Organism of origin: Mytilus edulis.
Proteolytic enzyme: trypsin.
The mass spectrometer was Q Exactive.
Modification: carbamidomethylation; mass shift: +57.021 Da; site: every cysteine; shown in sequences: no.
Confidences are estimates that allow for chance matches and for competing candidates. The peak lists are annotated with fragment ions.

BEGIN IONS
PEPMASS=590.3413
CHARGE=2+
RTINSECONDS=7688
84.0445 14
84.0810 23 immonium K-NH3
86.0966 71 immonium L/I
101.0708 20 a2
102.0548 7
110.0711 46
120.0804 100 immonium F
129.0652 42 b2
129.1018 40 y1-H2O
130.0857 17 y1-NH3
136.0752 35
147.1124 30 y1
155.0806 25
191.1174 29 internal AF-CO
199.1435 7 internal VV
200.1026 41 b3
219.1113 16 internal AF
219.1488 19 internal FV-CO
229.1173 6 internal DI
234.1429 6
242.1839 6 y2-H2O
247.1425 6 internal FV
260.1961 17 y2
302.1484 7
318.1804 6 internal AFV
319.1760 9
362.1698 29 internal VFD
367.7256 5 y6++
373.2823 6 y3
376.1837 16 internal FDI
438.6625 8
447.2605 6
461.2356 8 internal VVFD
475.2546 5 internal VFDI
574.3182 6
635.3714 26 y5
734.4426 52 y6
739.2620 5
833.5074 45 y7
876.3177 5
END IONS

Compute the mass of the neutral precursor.
The expression (m/z − 1.00728) × 2 evaluates to 1178.668 Da.

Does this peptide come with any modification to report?
The answer is no.

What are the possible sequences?
GAAFVVFDIIK - 0.99